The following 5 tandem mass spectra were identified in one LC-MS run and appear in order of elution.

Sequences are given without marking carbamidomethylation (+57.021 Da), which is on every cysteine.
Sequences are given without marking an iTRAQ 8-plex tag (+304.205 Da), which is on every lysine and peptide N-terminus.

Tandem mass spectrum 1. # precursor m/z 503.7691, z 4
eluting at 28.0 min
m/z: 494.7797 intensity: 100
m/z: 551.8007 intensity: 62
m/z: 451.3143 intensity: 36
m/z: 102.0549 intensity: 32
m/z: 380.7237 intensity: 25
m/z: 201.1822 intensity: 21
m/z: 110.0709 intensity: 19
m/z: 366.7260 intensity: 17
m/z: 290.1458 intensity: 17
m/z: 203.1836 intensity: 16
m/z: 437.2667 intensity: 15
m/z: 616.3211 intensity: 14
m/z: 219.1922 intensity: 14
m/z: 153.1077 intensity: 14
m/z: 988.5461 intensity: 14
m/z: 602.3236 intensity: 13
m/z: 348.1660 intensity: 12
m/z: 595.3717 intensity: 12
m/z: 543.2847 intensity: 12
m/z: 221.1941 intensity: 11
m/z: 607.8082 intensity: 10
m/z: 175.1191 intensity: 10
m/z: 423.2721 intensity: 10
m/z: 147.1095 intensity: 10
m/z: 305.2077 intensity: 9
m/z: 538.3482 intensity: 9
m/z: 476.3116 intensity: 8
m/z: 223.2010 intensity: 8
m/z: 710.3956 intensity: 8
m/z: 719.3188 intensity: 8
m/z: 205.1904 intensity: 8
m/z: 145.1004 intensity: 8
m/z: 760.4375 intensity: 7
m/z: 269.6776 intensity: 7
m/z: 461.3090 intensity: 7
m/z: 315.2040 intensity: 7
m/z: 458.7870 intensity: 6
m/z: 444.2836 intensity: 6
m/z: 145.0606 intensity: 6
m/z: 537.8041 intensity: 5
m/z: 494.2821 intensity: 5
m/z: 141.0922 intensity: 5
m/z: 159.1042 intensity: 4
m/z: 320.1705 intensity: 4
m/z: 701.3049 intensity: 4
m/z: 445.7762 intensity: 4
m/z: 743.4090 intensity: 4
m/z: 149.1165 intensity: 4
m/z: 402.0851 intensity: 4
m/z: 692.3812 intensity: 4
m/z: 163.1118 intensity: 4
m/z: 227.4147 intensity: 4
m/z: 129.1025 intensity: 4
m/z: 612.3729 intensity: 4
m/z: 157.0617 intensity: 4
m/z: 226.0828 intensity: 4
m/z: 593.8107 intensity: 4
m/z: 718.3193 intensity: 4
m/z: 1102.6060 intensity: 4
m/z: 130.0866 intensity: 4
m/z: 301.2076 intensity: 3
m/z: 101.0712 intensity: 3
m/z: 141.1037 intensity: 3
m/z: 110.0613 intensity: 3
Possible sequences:
#1 RPAMLDNEADGSK (confidence 99%)
Elemental formula: C70[13C]14H142N24[15N]2O28S; Precursor error: -7.2 ppm; Order not shown by the fragments: P2-A3
Annotated peaks:
mz,ion
451.3143,y1
538.3482,y2
269.6776,y2^2
595.3717,y3
710.3956,y4
461.3090,b1
315.2040,b3^2
760.4375,b4
380.7237,b4^2
437.2667,b5^2
988.5461,b6
494.7797,b6^2
551.8007,b7^2
616.3211,b8^2
692.3812,y4-18
612.3729,b3-17
743.4090,b4-17
543.2847,b7-17^2
607.8082,b8-17^2
145.0606,internal-GS
102.0549,imm E

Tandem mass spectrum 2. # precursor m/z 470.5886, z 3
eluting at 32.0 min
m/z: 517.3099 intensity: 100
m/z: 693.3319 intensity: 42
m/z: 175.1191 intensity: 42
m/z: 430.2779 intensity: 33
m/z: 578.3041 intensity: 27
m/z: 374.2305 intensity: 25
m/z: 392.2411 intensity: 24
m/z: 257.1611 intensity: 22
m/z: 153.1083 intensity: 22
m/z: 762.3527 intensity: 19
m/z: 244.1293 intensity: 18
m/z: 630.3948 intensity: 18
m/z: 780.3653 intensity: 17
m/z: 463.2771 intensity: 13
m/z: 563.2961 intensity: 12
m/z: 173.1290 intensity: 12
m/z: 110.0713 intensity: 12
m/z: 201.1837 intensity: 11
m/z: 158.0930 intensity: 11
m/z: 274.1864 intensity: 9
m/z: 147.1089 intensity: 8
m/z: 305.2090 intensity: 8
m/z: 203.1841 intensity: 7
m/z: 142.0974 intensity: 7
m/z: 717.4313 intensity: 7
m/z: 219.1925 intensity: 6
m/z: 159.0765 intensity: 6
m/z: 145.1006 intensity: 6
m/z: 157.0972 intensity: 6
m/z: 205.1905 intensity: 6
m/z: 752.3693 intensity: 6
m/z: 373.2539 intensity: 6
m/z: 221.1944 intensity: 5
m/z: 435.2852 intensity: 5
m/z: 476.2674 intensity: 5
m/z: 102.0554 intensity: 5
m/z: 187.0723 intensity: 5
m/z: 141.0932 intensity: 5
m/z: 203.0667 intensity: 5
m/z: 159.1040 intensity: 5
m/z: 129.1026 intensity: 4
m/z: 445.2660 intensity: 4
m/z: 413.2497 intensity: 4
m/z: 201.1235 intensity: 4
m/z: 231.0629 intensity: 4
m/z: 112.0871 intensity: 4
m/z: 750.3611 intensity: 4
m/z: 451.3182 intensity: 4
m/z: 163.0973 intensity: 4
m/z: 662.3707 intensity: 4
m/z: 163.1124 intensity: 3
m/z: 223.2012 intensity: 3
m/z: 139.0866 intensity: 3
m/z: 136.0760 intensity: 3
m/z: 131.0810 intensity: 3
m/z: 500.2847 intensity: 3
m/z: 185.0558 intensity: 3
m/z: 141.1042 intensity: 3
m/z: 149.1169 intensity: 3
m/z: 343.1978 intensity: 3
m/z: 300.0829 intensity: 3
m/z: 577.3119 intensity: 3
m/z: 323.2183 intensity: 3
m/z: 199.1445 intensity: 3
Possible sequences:
#1 SADDSLSGVVR (confidence 99%)
Elemental formula: C51[13C]7H100N17[15N]O22; Precursor error: -1.8 ppm; Order not shown by the fragments: none
Annotated peaks:
mz,ion
175.1191,y1
274.1864,y2
373.2539,y3
430.2779,y4
517.3099,y5
630.3948,y6
717.4313,y7
392.2411,b1
463.2771,b2
578.3041,b3
693.3319,b4
780.3653,b5
158.0930,y1-17
257.1611,y2-17
413.2497,y4-17
500.2847,y5-17
445.2660,b2-18
762.3527,b5-18
435.2852,a2
752.3693,a5
129.1026,internal-GV-28
157.0972,internal-GV
159.0765,internal-AD-28
173.1290,internal-SL-28
185.0558,internal-DS-18
187.0723,internal-AD
199.1445,internal-VV
201.1235,internal-SL
203.0667,internal-DS
244.1293,internal-SGV
343.1978,internal-SGVV
112.0871,imm R-17
305.2090,tag ion

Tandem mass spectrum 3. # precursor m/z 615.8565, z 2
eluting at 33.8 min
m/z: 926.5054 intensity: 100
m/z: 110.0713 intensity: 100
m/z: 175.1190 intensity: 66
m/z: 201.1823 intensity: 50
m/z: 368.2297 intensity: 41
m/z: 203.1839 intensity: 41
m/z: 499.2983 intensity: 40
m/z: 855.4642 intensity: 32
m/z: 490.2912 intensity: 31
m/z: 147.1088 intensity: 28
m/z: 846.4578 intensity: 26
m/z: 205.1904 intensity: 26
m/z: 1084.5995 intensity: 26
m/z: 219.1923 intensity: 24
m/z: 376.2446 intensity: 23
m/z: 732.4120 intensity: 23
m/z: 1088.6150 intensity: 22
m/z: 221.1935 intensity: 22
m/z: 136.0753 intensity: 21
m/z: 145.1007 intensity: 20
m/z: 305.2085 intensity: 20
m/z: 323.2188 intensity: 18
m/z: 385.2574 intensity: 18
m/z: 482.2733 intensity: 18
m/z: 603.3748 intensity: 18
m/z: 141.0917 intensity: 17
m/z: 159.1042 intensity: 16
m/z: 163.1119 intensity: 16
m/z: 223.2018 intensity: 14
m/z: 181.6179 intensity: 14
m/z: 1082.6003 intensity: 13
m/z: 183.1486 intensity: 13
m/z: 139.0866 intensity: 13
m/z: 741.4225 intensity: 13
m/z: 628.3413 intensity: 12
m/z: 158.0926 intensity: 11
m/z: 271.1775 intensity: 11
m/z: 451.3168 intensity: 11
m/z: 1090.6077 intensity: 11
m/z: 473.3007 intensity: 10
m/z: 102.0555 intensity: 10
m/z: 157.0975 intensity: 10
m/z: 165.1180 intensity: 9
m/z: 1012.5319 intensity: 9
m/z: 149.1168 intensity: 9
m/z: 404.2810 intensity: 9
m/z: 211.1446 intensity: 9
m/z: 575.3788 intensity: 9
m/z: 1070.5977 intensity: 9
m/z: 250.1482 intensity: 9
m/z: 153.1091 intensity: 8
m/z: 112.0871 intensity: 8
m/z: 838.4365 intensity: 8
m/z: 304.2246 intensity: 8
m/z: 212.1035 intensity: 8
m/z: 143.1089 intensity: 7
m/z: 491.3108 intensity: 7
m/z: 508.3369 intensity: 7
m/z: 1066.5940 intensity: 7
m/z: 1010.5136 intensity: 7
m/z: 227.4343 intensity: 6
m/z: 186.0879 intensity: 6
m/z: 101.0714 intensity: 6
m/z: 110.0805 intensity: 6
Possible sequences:
#1 ANLENPLR (confidence 99%)
Elemental formula: C46[13C]7H91N16[15N]O16; Precursor error: -4.1 ppm; Order not shown by the fragments: P6-L7
Annotated peaks:
mz,ion
175.1190,y1
385.2574,y3
499.2983,y4
250.1482,y4^2
628.3413,y5
741.4225,y6
855.4642,y7
376.2446,b1
490.2912,b2
603.3748,b3
732.4120,b4
846.4578,b5
158.0926,y1-17
271.1775,y2-17
368.2297,y3-17
482.2733,y4-17
838.4365,y7-17
575.3788,a3
183.1486,internal-PL-28
211.1446,internal-PL
212.1035,internal-NP
102.0555,imm E
112.0871,imm R-17

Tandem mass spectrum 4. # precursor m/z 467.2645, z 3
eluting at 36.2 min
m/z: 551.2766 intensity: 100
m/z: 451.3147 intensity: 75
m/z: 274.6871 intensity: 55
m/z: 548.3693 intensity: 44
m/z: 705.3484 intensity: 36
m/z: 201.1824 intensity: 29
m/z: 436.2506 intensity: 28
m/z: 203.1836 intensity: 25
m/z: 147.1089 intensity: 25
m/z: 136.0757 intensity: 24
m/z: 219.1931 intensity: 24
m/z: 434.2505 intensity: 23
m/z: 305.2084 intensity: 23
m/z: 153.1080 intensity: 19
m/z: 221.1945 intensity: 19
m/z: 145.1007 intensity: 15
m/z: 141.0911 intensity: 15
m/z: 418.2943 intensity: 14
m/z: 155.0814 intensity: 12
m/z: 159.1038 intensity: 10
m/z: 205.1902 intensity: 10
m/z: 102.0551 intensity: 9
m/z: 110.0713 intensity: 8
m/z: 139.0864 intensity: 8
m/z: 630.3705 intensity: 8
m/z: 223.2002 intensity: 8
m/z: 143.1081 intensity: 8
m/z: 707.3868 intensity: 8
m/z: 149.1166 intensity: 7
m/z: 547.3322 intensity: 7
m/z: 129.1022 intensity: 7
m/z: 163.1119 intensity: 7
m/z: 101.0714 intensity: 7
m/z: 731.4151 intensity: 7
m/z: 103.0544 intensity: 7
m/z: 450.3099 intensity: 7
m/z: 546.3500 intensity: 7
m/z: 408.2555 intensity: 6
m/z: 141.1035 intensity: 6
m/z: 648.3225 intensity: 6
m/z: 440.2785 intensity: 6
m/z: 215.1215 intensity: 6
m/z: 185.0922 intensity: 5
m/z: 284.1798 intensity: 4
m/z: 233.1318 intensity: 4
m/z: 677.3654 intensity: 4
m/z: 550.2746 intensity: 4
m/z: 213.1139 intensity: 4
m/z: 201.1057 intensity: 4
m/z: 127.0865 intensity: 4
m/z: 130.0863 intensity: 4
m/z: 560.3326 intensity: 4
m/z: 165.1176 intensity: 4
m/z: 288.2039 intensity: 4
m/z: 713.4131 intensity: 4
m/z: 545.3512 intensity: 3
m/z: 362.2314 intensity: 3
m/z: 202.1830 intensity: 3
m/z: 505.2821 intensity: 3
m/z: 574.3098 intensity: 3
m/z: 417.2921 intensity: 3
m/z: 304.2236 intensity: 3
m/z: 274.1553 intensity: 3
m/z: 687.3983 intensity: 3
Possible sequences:
#1 MDPGFPK (confidence 95%)
Elemental formula: C50[13C]14H102N14[15N]2O16S; Precursor error: -5.3 ppm; Order not shown by the fragments: none
Annotated peaks:
mz,ion
451.3147,y1
548.3693,y2
274.6871,y2^2
436.2506,b1
551.2766,b2
648.3225,b3
705.3484,b4
408.2555,a1
127.0865,internal-PG-28
155.0814,internal-PG
305.2084,tag ion

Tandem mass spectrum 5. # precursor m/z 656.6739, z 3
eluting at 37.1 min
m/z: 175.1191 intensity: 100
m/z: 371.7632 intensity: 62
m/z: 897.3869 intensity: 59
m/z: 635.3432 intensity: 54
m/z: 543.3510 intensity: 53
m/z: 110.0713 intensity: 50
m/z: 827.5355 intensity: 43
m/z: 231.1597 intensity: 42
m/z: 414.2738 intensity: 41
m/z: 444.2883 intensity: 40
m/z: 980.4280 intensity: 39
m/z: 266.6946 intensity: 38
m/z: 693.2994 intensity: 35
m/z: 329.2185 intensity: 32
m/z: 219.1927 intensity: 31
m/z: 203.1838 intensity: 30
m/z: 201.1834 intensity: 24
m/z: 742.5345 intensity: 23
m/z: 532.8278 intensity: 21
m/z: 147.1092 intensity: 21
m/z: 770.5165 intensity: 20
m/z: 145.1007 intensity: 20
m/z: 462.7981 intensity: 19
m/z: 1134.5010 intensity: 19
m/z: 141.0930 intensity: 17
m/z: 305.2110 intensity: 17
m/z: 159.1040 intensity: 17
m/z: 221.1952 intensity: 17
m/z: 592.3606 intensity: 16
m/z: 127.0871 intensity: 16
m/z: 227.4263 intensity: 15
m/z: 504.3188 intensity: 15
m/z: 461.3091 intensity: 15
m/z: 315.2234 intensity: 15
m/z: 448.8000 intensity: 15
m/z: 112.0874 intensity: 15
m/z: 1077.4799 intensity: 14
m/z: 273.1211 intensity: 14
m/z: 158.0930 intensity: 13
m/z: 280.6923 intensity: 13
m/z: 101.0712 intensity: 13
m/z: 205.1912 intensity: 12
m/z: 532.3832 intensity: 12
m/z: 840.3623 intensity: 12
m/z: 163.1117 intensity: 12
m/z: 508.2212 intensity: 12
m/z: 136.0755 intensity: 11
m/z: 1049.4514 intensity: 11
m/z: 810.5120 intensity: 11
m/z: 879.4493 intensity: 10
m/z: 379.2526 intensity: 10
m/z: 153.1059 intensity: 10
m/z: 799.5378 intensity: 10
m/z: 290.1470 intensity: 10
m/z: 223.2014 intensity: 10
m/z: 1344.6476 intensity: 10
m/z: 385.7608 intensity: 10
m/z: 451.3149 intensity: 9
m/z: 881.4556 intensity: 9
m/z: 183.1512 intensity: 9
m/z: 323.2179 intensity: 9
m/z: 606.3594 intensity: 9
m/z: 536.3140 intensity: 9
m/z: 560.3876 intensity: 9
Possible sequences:
#1 RVPLGPM(+15.99)GFGQSMDR (confidence 99%)
Elemental formula: C77[13C]7H138N25[15N]O24S2; Precursor error: -1.3 ppm; Order not shown by the fragments: G10-Q11, S12-M13
Annotated peaks:
mz,ion
175.1191,y1
290.1470,y2
508.2212,y4
693.2994,y6
840.3623,y7
897.3869,y8
461.3091,b1
231.1597,b1^2
560.3876,b2
280.6923,b2^2
329.2185,b3^2
770.5165,b4
385.7608,b4^2
827.5355,b5
414.2738,b5^2
462.7981,b6^2
536.3140,b7^2
158.0930,y1-17
273.1211,y2-17
980.4280,y9-64
1077.4799,y10-64
1134.5010,y11-64
543.3510,b2-17
810.5120,b5-17
532.3832,a2
799.5378,a5
635.3432,prec-64^3
101.0712,imm Q
112.0874,imm R-17
305.2110,tag ion

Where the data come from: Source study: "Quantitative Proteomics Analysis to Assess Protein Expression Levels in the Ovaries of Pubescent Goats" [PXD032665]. The sample originates from Capra hircus. The sample: strain: Anhui white goat; material: ovary; itraq mix: prepubertal and pubertal ovaries. Proteolysis: trypsin. Spectrometer: Q Exactive HF.